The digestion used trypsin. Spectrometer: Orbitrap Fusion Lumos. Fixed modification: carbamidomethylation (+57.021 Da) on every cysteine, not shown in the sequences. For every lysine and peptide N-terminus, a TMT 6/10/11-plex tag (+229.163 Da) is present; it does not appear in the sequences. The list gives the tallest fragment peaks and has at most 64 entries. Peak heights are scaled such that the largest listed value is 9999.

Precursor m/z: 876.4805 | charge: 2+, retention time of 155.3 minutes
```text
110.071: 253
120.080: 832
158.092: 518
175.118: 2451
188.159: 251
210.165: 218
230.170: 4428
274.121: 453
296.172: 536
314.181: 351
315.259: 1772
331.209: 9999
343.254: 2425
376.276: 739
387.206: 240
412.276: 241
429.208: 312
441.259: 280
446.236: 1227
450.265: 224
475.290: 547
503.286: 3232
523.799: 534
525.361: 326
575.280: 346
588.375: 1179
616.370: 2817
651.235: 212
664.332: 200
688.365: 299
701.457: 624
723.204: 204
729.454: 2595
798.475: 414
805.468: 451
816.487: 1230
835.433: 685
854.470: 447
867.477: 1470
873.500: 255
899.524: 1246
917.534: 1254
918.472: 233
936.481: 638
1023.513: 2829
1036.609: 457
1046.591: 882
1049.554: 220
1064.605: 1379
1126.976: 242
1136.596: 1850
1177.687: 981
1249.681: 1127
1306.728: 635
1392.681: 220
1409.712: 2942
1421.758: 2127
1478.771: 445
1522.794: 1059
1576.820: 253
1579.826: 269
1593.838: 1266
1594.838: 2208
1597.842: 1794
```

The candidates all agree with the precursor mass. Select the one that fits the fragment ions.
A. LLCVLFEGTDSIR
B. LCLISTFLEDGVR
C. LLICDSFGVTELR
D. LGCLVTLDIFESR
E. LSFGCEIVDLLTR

Answer: B (LCLISTFLEDGVR). Totals of matched b and y ions: 5 for A, 22 for B, 5 for C, 4 for D and 3 for E.

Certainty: 0.99
Explained peaks:
331.209,y3
230.170,cleaved tag
503.286,b2
1409.712,y12
1023.513,y9
616.370,b3
729.454,b4
175.118,y1
343.254,b1
1421.758,b10
1136.596,y10
315.259,a1
867.477,parent-H2O++
1064.605,b7
917.534,b6
899.524,b6-H2O
816.487,b5
446.236,y4
588.375,a3
1249.681,y11
1177.687,b8
1046.591,b7-H2O
120.080,imm. F
835.433,y7
936.481,y8
1306.728,b9
701.457,a4
475.290,a2
158.092,y1-NH3
1036.609,a7
274.121,int. CL
1478.771,b11
798.475,b5-H2O
314.181,y3-NH3
575.280,y5
429.208,y4-NH3
688.365,y6
387.206,int. CLI
918.472,y8-H2O
1392.681,y12-NH3